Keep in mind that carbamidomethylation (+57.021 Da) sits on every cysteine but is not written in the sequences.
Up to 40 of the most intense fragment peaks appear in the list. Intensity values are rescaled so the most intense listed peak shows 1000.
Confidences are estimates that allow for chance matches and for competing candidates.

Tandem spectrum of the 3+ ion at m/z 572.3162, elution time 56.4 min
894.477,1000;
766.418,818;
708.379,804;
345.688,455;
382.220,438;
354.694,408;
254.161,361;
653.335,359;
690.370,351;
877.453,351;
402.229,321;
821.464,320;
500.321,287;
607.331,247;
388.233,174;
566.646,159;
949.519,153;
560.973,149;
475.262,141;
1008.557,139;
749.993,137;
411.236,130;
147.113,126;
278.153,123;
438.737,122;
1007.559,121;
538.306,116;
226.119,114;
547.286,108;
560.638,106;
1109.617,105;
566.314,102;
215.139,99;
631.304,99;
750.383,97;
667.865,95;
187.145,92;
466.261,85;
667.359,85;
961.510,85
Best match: RPQPQTLQLDFLMK - 99%
Modifications: none; Precursor error: +1.8 ppm; Share of listed intensity explained: 86%; Protein match: Dynactin subunit 6 (DCTN6, O00399); Protein's organism: Homo sapiens; Precursor neutral mass: 1713.927 Da
Identified fragments: y1 (147.11) | internal TL-CO (187.15) | internal TL (215.14) | internal PQ (226.12) | b2 (254.16) | y2 (278.15) | b6-H2O(2+) (345.69) | b6(2+) (354.69) | b3 (382.22) | b7-H2O(2+) (402.23) | b7(2+) (411.24) | y7-H2O(2+) (438.74) | b8-H2O(2+) (466.26) | b8(2+) (475.26) | y4 (538.31) | precursor-H2O(3+) (566.31) | precursor-NH3(3+) (566.65) | b5 (607.33) | y5 (653.34) | y11(2+) (667.36) | y11(2+) 13C (667.87) | b6-H2O (690.37) | b6 (708.38) | y6 (766.42) | b7 (821.46) | y7-NH3 (877.45) | y7 (894.48) | b8 (949.52) | y8 (1007.56) | y8 13C (1008.56)

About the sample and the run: Organism: Homo sapiens. Peptide fragmentation: HCD.